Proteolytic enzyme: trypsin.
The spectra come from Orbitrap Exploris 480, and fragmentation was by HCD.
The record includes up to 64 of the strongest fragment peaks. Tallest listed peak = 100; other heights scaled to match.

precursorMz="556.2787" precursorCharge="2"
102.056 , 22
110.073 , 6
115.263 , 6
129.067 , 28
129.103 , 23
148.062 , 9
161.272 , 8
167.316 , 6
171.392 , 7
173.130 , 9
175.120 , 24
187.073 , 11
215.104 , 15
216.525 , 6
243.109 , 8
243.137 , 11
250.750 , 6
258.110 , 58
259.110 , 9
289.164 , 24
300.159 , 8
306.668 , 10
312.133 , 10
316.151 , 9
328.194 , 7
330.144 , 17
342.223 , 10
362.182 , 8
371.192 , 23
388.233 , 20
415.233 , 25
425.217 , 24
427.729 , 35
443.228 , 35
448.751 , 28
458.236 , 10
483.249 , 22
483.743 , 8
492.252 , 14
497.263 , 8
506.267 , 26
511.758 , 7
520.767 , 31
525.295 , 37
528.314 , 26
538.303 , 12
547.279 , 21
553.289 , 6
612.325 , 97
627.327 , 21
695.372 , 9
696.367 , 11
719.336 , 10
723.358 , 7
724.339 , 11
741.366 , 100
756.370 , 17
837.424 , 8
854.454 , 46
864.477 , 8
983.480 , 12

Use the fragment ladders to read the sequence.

With a charge of 2+, the precursor at m/z 556.2787 amounts to 1110.543 Da as a neutral molecule.

y series read C-terminus first; origin at water plus a proton (19.018):
y1 175.120: +156.102 = R
y2 289.164: +114.044 = N
y3 388.233: +99.069 = V
y4 525.295: +137.062 = H
y5 612.325: +87.030 = S
y6 741.366: +129.041 = E
y7 854.454: +113.088 = L/I
Final y -> MH+: 257.10 = a gap consistent with E + Q

Take a proton (1.007) as the start and read the b series from the N-terminus:
b(n) 129.067: +128.060 = a gap consistent with Q, or A + G
b(n) 258.110: +129.043 = E
b(n) 371.192: +113.082 = L/I
b(n) 724.339: +353.147 = unidentified residues
From: last b ion; to: whole peptide (MH+ - H2O); difference: 369.20 = unidentified residues

From these steps alone: <128.060>ELESHVNR. L = Leu or Ile.

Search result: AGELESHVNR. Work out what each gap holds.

Gap 128.060 -> AG (128.059)
Calculated mass 1110.542 Da; observed 1110.543 Da.

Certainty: 0.90
Marked peaks:
741.366  y6
612.325  y5
258.110  b3
854.454  y7
525.295  y4
427.729  y7++
520.767  y9++
129.067  b2
175.120  y1
289.164  y2
371.192  b4
483.249  y8-H2O++
102.056  imm E
547.279  p-H2O++
388.233  y3
492.252  y8++
243.137  internal EL
724.339  b7
187.073  internal GE
306.668  y5++
362.182  y6-H2O++
837.424  y7-NH3
483.743  y8-NH3++
300.159  internal GEL
723.358  y6-H2O
511.758  y9-H2O++
110.073  imm H